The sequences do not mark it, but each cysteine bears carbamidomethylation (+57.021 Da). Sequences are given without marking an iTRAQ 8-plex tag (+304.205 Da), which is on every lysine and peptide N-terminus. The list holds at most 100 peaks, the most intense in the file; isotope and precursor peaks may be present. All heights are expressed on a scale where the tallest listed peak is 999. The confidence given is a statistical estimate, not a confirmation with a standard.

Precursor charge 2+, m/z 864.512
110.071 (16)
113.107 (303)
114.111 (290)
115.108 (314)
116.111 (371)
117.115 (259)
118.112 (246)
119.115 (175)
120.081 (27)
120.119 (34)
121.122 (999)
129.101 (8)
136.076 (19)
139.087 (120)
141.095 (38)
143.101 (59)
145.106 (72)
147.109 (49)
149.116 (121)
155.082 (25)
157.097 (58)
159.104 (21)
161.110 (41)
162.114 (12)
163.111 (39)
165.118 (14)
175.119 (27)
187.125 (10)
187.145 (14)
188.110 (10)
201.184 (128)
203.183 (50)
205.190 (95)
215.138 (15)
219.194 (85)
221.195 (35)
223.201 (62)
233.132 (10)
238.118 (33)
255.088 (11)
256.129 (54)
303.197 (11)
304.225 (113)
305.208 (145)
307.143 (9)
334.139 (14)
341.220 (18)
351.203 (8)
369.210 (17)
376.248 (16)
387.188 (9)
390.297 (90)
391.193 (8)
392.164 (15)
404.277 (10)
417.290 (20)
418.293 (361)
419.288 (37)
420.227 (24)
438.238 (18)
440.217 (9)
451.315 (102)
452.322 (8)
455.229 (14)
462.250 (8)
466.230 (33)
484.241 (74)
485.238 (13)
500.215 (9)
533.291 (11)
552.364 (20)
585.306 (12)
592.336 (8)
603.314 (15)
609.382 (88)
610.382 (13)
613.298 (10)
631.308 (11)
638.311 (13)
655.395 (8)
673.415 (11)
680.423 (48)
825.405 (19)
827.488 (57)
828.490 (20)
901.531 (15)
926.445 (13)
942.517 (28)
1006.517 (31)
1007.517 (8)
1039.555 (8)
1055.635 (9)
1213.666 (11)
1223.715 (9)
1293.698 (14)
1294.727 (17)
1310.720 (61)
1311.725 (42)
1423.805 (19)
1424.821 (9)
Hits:
1. LPGTIDFAGTK (99%)
PTMs: only the fixed ones | Theoretical neutral mass: 1727.0079 Da | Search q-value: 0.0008 | Protein: Protein fucoxanthin chlorophyll a/c protein (PTTT1_LOCUS16897, A0A8J9S4P9) | Location: 92-102 | Organism: Phaeodactylum tricornutum | Observed mass: 1727.009 Da
Peak identities: 451.315: y1, 552.364: y2, 609.382: y3, 680.423: y4, 827.488: y5, 942.517: y6, 1213.666: y9, 1310.720: y10, 418.293: b1, 673.415: b4, 901.531: b6, 1293.698: y10-NH3, 655.395: b4-H2O, 390.297: a1, 238.118: internal-PGT-H2O, 256.129: internal-PGT, 334.139: internal-DFA, 369.210: internal-PGTI, 387.188: internal-GTID, 484.241: internal-PGTID, 631.308: internal-PGTIDF, 113.107: reporter ion, 114.111: reporter ion, 115.108: reporter ion, 116.111: reporter ion, 117.115: reporter ion, 118.112: reporter ion, 119.115: reporter ion, 120.119: reporter ion, 121.122: reporter ion, 452.322: y1 isotope, 610.382: y3 isotope, 828.490: y5 isotope, 1311.725: y10 isotope

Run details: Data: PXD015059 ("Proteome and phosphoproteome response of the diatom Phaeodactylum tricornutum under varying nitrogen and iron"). The sample was taken from Phaeodactylum tricornutum. Proteins were digested with trypsin. Source instrument: LTQ Orbitrap Velos.